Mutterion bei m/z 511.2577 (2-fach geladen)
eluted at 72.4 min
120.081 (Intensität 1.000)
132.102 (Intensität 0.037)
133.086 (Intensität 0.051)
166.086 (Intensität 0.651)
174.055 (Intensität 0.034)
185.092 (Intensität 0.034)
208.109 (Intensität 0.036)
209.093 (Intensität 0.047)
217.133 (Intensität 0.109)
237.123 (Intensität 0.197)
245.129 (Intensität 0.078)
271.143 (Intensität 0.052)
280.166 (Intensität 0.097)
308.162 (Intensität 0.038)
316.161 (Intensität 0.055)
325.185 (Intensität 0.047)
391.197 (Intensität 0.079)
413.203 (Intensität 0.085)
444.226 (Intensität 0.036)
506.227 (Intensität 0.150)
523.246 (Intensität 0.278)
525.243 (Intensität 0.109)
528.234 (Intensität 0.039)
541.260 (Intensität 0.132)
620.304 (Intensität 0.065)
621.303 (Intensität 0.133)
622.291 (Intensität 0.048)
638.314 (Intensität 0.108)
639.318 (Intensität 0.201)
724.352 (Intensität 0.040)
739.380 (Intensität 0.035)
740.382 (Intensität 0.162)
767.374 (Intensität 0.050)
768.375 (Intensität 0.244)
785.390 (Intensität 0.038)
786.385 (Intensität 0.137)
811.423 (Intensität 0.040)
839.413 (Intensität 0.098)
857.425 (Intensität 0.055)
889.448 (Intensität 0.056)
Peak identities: y1 +F (166.09) | y2 +A (237.12) | b3 +QPV (325.19) | b5 +TD (541.26) | b6 +P (638.31) | b7 +F (785.39) | b2-H2O (208.11) | b2-NH3 (209.09) | b3-NH3 (308.16) | b5-H2O (523.25) | b6-H2O (620.30) | b7-H2O (767.37) | PF-CO internal (217.13) | PF internal (245.13) | PVTD internal (413.20) | immonium F (120.08)
Assignment: QPVTDPFAF
Confidence: confident, 99%
Modifications: none; Mass error: +9.0 ppm; Bonds covered: 5 of 8; Protein: Protein transport protein Sec16A (SEC16A, O15027); Residues: 49-57

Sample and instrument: The sample analysed here came from Homo sapiens. Recorded for this sample: strain: C1R.B*35:01; material: B-lymphoblastoid cells; genotype: transfected with HLA-B*35:01; treatment: uninfected; extract: HLA class I peptides immunopurified with W6/32 antibody; fraction: pool 1. Protease: none. The experiment used Q Exactive as its mass spectrometer.